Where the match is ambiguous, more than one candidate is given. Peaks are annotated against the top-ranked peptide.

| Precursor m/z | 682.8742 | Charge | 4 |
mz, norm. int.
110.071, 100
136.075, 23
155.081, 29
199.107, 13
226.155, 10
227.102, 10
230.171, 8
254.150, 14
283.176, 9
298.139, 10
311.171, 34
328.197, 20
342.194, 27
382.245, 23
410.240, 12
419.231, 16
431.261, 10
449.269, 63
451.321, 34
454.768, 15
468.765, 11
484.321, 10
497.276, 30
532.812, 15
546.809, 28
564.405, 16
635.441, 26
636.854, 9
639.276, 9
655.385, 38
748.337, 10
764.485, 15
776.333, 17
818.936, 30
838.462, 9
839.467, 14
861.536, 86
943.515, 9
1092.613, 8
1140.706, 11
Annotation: 451.321 is y(1) +K(+304.21), 564.405 is y(2) +L, 635.441 is y(3) +A, 764.485 is y(4) +E, 861.536 is y(5) +P, 818.936 is y(11)^2+, 449.269 is b(2) +(+304.21)-GS, 342.194 is b(4)^2+ +PH, 419.231 is b(6)^2+ +PG, 468.765 is b(7)^2+ +V, 497.276 is b(8)^2+ +G, 1092.613 is b(9) +V, 546.809 is b(9)^2+, 431.261 is b(2)-18, 636.854 is b(11)-18^2+, 155.081 is internal PG, 199.107 is internal PT, 227.102 is internal PE, 254.150 is internal PGV, 298.139 is internal PEA, 311.171 is internal PGVG, 410.240 is internal PGVGV, 639.276 is internal PTYYN, 776.333 is internal PTYYNH, 110.071 is imm H, 136.075 is imm Y
Best match: (+304.21)-GSPHPGVGVPTYYNHPEALK(+304.21)
Chance of being right: 99%
Runners-up: -
Modified residues: a TMTpro tag on the N-terminus and a TMTpro tag on K20
Molecular formula: C113[13C]14H192N28[15N]4O34
Calculated monoisotopic mass: 2727.4630 Da
Precursor error: +1.7 ppm
Share of listed intensity explained: 77%
Source protein: Mitotic deacetylase-associated SANT domain protein (MIDEAS, Q6PJG2)
Residues the ladder does not order: G1-S2, P3-H4, P5-G6, P10-H15

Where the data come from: The sample under study is from Homo sapiens. Experimental condition: material: cells. The proteins were cleaved with trypsin. How were the ions fragmented? By HCD.